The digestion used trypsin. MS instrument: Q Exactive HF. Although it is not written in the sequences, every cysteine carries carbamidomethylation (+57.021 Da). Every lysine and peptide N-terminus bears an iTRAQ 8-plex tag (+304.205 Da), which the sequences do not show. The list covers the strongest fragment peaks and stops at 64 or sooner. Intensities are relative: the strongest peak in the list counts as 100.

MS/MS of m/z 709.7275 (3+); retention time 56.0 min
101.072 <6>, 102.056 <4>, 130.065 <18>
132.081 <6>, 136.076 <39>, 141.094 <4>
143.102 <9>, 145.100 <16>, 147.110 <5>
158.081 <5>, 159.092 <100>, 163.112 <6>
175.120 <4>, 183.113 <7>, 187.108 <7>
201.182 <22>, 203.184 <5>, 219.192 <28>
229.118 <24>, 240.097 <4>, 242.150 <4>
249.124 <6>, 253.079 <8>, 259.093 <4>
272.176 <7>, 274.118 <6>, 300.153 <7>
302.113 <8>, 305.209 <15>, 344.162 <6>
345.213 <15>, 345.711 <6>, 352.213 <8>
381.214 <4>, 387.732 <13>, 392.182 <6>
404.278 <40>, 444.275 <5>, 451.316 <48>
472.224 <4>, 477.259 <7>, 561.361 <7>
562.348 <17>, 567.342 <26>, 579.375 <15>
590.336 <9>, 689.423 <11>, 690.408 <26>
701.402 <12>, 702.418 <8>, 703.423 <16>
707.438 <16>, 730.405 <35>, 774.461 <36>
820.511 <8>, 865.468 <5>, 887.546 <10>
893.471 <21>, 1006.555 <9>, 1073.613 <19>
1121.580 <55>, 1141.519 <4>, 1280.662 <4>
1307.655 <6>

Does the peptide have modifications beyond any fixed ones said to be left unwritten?
The answer is no.

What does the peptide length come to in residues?
Residue count: 11.

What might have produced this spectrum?
VYYYLDWIQQK
P(correct): 0.99

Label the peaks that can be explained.
mz,ion
451.316,y1
579.375,y2
707.438,y3
820.511,y4
404.278,b1
567.342,b2
730.405,b3
893.471,b4
1006.555,b5
1121.580,b6
1307.655,b7
561.361,y2-H2O
562.348,y2-NH3
689.423,y3-H2O
690.408,y3-NH3
345.711,y3-NH3^2+
702.418,a3
865.468,a4
229.118,LD internal
242.150,IQ internal
274.118,DW-CO internal
302.113,DW internal
392.182,YLD internal
101.072,immonium Q
136.076,immonium Y
159.092,immonium W
305.209,cleaved tag

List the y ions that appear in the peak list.
y1, y2, y3 and y4.

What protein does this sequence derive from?
Chymotrypsin BI (Q00871), residues 256 to 266; the same sequence is also encoded elsewhere (other genes: 1).